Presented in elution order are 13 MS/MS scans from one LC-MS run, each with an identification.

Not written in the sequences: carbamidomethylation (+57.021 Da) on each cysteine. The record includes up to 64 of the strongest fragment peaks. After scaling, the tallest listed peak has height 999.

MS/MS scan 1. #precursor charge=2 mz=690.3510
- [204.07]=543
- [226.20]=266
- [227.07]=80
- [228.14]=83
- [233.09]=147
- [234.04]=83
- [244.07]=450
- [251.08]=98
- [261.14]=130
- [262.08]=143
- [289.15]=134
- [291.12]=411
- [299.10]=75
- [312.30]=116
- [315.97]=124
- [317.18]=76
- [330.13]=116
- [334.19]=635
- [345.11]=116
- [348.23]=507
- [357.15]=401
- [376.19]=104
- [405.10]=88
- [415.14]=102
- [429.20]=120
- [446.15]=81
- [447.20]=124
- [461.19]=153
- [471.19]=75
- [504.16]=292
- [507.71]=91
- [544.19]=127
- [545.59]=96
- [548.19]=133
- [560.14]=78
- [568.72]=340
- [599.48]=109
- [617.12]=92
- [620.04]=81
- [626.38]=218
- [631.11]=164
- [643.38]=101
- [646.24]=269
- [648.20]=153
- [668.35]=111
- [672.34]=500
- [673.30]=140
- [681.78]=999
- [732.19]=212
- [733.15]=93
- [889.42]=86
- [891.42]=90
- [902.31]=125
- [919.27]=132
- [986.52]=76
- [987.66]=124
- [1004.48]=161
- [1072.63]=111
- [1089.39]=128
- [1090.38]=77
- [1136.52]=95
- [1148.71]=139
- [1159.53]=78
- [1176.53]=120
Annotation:
204.07: y2 +GK
291.12: y3 +S
348.23: y4 +G
461.19: y5 +L
548.19: y6 +S
732.19: y8 +PS
1136.52: y11 +TFR
568.72: y11++
626.38: y12++ +D
244.07: b2 +QD
345.11: b3 +T
648.20: b5 +FR
919.27: b8 +PSS
1089.39: b10 +LG
1176.53: b11 +S
330.13: y4-H2O
902.31: b8-NH3
1159.53: b11-NH3
1004.48: a9
733.15: y8 isotope
1090.38: b10 isotope
Putative peptide: QDTFRPSSLGSGK (0.99)
Mods: none
Theoretical neutral mass: 1378.6841 Da
Precursor mass error: +2.4 ppm

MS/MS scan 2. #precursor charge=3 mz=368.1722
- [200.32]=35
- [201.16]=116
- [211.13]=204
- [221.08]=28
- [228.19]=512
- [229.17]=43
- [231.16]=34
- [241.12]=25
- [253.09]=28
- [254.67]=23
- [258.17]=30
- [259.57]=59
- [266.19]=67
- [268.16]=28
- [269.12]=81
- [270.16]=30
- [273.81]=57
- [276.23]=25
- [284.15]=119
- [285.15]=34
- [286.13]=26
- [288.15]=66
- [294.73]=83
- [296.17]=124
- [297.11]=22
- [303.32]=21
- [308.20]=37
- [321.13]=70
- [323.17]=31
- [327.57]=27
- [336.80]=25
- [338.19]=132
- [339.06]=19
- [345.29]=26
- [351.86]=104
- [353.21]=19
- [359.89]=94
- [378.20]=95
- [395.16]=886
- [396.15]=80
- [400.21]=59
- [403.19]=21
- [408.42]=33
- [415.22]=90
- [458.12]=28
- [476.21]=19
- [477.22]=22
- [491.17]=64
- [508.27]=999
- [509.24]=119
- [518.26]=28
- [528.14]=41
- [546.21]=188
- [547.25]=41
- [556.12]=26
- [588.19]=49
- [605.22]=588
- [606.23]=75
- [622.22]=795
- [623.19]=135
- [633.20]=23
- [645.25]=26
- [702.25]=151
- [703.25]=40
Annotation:
284.15: y2 +HK
415.22: y3 +M
546.21: y4 +M
645.25: y5 +V
323.17: y5++
702.25: y6 +G
351.86: y6++
288.15: b3 +DGD
201.16: b4++ +I
458.12: b5 +G
266.19: y2-H2O
547.25: y4 isotope
703.25: y6 isotope
Putative peptide: DGDIGVMMHK (0.90)
Mods: none
Theoretical neutral mass: 1101.4947 Da
Precursor mass error: +0.1 ppm

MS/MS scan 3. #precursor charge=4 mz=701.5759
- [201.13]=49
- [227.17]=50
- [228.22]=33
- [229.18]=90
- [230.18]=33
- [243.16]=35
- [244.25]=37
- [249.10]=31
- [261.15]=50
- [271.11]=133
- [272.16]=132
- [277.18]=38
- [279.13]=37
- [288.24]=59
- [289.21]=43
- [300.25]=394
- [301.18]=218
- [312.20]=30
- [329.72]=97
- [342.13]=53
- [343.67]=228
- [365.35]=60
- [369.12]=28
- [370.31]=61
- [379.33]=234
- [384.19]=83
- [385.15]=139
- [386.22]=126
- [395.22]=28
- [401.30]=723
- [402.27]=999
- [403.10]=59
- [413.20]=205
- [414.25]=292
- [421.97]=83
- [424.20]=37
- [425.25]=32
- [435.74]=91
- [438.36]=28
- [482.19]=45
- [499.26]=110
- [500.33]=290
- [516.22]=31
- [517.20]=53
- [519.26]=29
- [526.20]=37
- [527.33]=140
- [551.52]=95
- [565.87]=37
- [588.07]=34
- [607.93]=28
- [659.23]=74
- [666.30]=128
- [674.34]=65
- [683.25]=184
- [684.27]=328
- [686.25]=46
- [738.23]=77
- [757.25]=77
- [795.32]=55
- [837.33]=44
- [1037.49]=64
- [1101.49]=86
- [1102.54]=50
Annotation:
395.22: y3 +FTK
1101.49: y9
551.52: y9++
683.25: y18+++
686.25: b5
343.67: b5++
757.25: b6 +A
379.33: b6++
435.74: b7++ +I
500.33: b8++ +E
565.87: b9++ +M
795.32: b14++
261.15: b2-NH3
1102.54: y9 isotope
Putative peptide: NYRDHAIEMGSEADIPEHPM(+15.99)VFTK (0.90)
Mods: oxidation on M20
Theoretical neutral mass: 2802.2742 Da
Precursor mass error: +0.1 ppm

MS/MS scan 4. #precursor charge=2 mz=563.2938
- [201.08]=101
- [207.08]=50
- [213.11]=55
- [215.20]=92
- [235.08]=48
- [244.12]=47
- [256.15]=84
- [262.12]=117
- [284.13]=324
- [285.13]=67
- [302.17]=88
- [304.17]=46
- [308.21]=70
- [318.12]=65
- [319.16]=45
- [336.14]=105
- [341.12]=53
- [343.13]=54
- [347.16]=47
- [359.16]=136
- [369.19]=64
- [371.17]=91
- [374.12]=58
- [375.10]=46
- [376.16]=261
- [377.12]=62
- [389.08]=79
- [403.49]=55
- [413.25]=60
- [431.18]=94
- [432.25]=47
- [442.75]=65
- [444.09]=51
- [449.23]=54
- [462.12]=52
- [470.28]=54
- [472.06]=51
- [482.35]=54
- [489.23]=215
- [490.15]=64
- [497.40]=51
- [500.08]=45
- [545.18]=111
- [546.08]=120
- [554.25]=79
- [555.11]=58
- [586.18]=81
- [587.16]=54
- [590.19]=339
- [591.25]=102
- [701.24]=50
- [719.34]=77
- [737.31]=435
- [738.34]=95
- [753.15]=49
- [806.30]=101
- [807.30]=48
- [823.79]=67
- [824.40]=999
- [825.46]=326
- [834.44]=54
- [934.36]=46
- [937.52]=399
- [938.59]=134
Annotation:
262.12: y2 +DK
376.16: y3 +N
489.23: y4 +L
590.19: y5 +T
737.31: y6 +F
369.19: y6++
824.40: y7 +S
937.52: y8 +I
302.17: b3 +STI
389.08: b4 +S
244.12: y2-H2O
359.16: y3-NH3
719.34: y6-H2O
806.30: y7-H2O
284.13: b3-H2O
371.17: b4-H2O
377.12: y3 isotope
490.15: y4 isotope
591.25: y5 isotope
738.34: y6 isotope
825.46: y7 isotope
938.59: y8 isotope
Putative peptide: STISFTLNDK (0.99)
Mods: none
Theoretical neutral mass: 1124.5714 Da
Precursor mass error: +1.5 ppm

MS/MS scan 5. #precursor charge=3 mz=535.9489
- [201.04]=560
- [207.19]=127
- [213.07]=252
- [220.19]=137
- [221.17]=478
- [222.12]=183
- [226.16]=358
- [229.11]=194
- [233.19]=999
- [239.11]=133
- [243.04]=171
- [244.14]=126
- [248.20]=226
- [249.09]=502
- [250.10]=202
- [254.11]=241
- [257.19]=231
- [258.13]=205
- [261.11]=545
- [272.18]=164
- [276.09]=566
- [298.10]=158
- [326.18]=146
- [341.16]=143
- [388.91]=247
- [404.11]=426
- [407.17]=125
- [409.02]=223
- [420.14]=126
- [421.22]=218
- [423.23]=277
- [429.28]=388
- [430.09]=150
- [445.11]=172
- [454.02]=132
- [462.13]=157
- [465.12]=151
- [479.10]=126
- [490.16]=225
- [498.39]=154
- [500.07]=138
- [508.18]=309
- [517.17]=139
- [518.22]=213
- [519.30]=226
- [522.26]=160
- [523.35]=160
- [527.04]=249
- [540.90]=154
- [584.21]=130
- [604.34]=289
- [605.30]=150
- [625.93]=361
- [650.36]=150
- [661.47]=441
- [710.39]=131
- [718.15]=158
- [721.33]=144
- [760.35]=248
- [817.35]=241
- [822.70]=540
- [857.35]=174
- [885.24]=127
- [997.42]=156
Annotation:
462.13: y4
710.39: y6 +FT
625.93: y11++
661.47: y12++ +A
718.15: y13++ +I
517.17: y15+++ +GG
522.26: b11++
Putative peptide: GGGIAPDKEAFTAMIK (0.90)
Mods: none
Theoretical neutral mass: 1604.8232 Da
Precursor mass error: +1.0 ppm

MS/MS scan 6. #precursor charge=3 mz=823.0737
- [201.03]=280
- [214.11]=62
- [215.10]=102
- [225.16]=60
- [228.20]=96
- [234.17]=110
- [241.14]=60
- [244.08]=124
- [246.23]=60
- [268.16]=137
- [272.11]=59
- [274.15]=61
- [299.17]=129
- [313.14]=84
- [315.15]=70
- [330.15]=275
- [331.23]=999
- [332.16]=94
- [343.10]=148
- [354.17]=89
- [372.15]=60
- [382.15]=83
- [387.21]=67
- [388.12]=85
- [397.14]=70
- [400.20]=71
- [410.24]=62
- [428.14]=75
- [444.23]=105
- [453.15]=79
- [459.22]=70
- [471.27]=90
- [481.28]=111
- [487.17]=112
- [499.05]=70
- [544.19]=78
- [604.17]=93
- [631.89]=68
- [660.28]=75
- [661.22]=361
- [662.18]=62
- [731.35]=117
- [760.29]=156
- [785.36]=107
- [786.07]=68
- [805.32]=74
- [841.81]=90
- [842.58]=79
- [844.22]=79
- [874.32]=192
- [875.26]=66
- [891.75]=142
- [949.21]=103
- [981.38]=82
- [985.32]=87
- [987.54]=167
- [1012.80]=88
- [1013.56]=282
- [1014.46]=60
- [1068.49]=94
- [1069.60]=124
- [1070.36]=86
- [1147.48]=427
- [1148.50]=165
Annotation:
387.21: y3 +VLR
660.28: y6 +GSE
731.35: y7 +A
981.38: y9 +HI
1068.49: y10 +S
841.81: y15++
891.75: y16++ +V
949.21: y17++ +D
1012.80: y19++ +GA
1069.60: y20++ +L
201.03: b2 +AE
330.15: b3 +E
1147.48: b22++
785.36: b8 or y14++
Putative peptide: AEELGADVICFGHSHIAGSEVLR (0.99)
Mods: only the fixed ones
Theoretical neutral mass: 2466.1962 Da
Precursor mass error: +1.3 ppm

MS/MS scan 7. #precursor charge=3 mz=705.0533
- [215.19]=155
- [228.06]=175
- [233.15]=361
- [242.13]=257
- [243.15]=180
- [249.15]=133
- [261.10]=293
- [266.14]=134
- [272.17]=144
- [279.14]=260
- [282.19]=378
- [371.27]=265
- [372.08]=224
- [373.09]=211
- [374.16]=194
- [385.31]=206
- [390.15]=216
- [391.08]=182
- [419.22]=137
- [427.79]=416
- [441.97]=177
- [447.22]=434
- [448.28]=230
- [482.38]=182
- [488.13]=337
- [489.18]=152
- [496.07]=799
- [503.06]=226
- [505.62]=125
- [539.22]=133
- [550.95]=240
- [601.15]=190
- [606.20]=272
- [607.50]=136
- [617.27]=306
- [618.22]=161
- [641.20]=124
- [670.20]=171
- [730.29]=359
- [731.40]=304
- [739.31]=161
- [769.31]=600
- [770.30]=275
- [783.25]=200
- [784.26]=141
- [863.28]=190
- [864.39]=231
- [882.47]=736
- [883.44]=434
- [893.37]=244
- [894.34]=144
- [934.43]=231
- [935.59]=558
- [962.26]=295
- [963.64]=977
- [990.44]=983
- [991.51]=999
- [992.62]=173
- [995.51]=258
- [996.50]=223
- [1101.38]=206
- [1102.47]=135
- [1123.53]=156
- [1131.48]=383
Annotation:
390.15: y3 +QDK
503.06: y4 +I
617.27: y5 +N
730.29: y6 +L
893.37: y7 +Y
447.22: y7++
990.44: y8 +P
496.07: y8++
606.20: b5
769.31: b6 +Y
385.31: b6++
882.47: b7 +L
441.97: b7++
995.51: b8 +L
1123.53: b9 +Q
864.39: b7-H2O
618.22: y5 isotope
770.30: b6 isotope
883.44: b7 isotope
894.34: y7 isotope
Putative peptide: VLQHQYLLQPYLNIQDK (0.99)
Mods: none
Theoretical neutral mass: 2112.1368 Da
Precursor mass error: +0.6 ppm

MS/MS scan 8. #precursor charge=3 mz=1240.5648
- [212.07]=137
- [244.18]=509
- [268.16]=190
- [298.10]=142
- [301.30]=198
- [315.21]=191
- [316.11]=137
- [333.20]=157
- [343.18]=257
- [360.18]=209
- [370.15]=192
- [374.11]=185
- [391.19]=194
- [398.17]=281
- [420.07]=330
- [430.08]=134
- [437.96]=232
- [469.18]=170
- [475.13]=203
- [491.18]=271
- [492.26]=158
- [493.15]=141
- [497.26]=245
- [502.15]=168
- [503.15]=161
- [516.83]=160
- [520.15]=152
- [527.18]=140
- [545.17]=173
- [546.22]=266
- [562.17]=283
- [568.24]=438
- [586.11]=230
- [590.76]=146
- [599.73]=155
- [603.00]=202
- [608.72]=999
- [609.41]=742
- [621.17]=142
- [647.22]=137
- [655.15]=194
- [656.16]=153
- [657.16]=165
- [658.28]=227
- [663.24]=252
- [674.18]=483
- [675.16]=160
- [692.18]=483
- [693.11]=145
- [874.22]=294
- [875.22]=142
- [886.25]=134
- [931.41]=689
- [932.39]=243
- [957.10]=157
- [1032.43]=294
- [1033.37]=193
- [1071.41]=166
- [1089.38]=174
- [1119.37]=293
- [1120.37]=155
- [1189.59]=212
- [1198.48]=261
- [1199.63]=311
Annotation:
333.20: y3 +GEK
420.07: y4 +S
491.18: y5 +A
562.17: y6 +A
663.24: y7 +T
874.22: y9 +PN
931.41: y10 +G
1032.43: y11 +T
516.83: y11++
1119.37: y12 +S
608.72: y13++ +P
658.28: y14++ +V
244.18: b2 +QD
391.19: b3 +F
520.15: b4 +E
621.17: b5 +T
692.18: b6 +A
1089.38: b10
1198.48: y13-H2O
502.15: b4-H2O
674.18: b6-H2O
886.25: b9-NH3
1071.41: b10-H2O
545.17: y6-NH3 or b10++
693.11: b6 isotope
875.22: y9 isotope
932.39: y10 isotope
1033.37: y11 isotope
1120.37: y12 isotope
Putative peptide: QDFETAPGGWVASGTNNNWEWGVPSTGPNTAASGEK (0.90)
Mods: none
Theoretical neutral mass: 3718.6560 Da
Precursor mass error: +4.4 ppm

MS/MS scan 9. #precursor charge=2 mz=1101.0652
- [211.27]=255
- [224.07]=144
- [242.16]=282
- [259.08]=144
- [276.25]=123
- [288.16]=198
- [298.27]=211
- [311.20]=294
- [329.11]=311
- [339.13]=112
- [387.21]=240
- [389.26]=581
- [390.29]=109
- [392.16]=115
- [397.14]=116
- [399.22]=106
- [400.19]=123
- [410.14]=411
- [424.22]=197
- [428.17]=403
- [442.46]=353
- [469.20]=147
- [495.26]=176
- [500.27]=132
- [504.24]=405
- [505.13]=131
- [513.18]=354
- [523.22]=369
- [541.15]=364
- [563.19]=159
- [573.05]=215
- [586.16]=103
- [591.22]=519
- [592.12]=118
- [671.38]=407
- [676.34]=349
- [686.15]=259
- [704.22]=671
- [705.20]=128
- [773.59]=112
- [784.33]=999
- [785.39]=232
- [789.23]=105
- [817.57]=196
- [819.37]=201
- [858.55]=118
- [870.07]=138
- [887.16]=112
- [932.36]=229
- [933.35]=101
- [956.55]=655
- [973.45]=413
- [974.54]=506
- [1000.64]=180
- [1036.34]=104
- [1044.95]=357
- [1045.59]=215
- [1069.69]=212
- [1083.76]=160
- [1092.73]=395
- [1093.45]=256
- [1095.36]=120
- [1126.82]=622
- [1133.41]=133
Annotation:
276.25: y2 +TR
389.26: y3 +I
504.24: y4 +D
887.16: y8
1000.64: y9 +L
469.20: b5
858.55: b8 +EFL
973.45: b9 +D
259.08: y2-NH3
956.55: b9-NH3
390.29: y3 isotope
505.13: y4 isotope
Putative peptide: AGALREFLDEVLGPNDDITR (0.90)
Mods: none
Theoretical neutral mass: 2200.1124 Da
Precursor mass error: +1.6 ppm

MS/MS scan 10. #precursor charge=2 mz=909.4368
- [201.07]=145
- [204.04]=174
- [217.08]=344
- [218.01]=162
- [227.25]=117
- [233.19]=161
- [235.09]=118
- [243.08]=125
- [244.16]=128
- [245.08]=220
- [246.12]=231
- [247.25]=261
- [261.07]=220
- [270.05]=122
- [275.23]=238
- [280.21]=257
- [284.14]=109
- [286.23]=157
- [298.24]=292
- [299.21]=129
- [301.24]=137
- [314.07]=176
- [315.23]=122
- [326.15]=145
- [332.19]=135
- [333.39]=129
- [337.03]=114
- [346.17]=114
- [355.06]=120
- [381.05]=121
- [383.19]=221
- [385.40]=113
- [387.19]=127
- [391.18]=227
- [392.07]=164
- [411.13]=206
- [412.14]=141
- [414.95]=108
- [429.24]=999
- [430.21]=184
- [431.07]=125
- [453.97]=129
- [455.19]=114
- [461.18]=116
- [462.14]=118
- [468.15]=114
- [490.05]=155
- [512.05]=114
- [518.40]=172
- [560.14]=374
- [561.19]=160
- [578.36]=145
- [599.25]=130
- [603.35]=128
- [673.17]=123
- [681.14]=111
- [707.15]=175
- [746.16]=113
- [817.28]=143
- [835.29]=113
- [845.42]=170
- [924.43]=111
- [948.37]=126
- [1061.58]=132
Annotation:
204.04: y2 +GK
332.19: y4 +GA
429.24: y5 +P
560.14: y6 +M
707.15: y7 +M(+15.99)
835.29: y8 +Q
948.37: y9 +L
1061.58: y10 +L
246.12: b2 +NM
314.07: y4-H2O
411.13: y5-H2O
383.19: b4-NH3
275.23: y3 or a3
430.21: y5 isotope
561.19: y6 isotope
Putative peptide: NMGPLDELLQM(+15.99)MPGAGK (0.85); else NMGPLDELLQMM(+15.99)PGAGK (0.10)
Localization is not certain.
Mods: oxidation on M11
Theoretical neutral mass: 1816.8522 Da
Precursor mass error: +3.8 ppm

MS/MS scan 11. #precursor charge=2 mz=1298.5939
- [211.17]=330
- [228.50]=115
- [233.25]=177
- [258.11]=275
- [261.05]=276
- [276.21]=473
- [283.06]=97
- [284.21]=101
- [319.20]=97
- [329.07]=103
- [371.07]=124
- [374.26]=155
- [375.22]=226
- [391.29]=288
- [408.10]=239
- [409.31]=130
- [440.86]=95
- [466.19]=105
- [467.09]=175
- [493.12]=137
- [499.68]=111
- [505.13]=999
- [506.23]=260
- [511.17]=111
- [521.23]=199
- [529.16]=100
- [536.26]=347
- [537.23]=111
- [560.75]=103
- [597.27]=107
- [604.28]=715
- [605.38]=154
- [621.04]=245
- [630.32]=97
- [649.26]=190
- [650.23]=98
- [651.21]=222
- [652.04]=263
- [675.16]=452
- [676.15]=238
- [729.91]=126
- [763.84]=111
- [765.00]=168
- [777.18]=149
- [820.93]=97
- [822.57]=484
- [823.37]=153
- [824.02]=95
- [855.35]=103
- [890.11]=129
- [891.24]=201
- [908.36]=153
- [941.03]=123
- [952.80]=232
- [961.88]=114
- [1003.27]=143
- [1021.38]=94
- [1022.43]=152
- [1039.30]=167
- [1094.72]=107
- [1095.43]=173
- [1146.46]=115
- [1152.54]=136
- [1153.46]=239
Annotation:
276.21: y2 +EK
391.29: y3 +D
505.13: y4 +N
604.28: y5 +V
675.16: y6 +A
822.57: y7 +F
1095.43: y9 +CL
211.17: b2 +IP
374.26: b3 +Y
521.23: b4 +F
649.26: b5 +Q
908.36: b8 +DGS
1021.38: b9 +I
1152.54: b10 +M
258.11: y2-H2O
891.24: b8-NH3
506.23: y4 isotope
605.38: y5 isotope
650.23: b5 isotope
676.15: y6 isotope
823.37: y7 isotope
Putative peptide: IPYFQDGSIMSFDCLFAVNDEK (0.99)
Mods: only the fixed ones
Theoretical neutral mass: 2595.1662 Da
Precursor mass error: +2.7 ppm

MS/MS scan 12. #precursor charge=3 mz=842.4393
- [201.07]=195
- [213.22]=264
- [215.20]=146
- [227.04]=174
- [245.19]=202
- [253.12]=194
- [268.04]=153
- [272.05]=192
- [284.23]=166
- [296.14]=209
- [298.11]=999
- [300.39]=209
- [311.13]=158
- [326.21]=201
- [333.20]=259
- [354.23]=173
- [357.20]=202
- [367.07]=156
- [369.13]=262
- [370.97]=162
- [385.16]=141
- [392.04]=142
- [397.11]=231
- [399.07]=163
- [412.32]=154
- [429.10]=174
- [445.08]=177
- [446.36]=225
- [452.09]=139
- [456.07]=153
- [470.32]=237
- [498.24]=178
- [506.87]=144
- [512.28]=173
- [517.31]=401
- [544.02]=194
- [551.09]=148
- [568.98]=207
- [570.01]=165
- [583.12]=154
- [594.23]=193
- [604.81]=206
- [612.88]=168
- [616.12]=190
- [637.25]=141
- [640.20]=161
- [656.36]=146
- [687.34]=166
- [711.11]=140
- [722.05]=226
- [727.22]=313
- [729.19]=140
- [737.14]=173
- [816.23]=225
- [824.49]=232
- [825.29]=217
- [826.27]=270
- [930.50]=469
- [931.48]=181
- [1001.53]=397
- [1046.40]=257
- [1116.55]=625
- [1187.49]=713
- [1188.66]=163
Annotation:
568.98: y4
640.20: y5 +A
727.22: y6 +S
826.27: y7 +V
470.32: y8++ +L
213.22: b2 +VL
656.36: b7
616.12: b13++
722.05: b15++ +LV
1116.55: b23++
551.09: y4-H2O
272.05: a3
Putative peptide: VLSIDAGFGLGEALVSGLVSADCFK (0.90)
Mods: only the fixed ones
Theoretical neutral mass: 2524.2883 Da
Precursor mass error: +3.1 ppm

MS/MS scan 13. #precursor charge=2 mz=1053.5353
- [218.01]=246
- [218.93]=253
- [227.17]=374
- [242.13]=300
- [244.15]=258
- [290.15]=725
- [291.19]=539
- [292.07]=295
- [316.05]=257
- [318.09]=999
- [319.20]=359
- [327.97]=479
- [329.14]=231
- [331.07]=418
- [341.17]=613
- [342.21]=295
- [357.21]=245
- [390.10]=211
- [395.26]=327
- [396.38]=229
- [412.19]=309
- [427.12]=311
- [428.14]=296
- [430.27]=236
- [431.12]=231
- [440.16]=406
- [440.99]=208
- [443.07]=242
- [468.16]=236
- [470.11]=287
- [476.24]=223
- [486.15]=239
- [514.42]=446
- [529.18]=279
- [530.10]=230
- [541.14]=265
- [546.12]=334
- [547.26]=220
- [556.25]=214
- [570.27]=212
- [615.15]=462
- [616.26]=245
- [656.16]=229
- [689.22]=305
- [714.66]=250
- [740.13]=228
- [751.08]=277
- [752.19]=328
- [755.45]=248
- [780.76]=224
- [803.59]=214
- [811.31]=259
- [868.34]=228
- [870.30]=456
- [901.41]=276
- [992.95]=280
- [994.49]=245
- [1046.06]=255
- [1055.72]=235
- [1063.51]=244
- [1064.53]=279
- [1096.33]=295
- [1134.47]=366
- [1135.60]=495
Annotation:
395.26: y3 +FTK
1063.51: y10
1134.47: y11 +A
318.09: b2 +WM
546.12: b4 +LD
740.13: b6-H2O
1096.33: b10-H2O
290.15: a2
Putative peptide: WMLDPDDVAAQITAAIFTK (0.90)
Mods: none
Theoretical neutral mass: 2105.0503 Da
Precursor mass error: +2.7 ppm

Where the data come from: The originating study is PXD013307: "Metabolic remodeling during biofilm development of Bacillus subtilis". Material from Bacillus subtilis subsp. subtilis NCIB 3610 = ATCC 6051 = DSM 10 was analysed. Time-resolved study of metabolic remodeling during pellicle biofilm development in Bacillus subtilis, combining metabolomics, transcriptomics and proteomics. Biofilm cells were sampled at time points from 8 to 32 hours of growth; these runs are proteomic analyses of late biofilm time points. Conditions of this sample: strain: NCIB 3610; material: pellicle biofilm cells; time: 32 h. Digestion enzyme: trypsin. Fragmented by HCD. Fragment masses are of low resolution, good to about 0.5 m/z.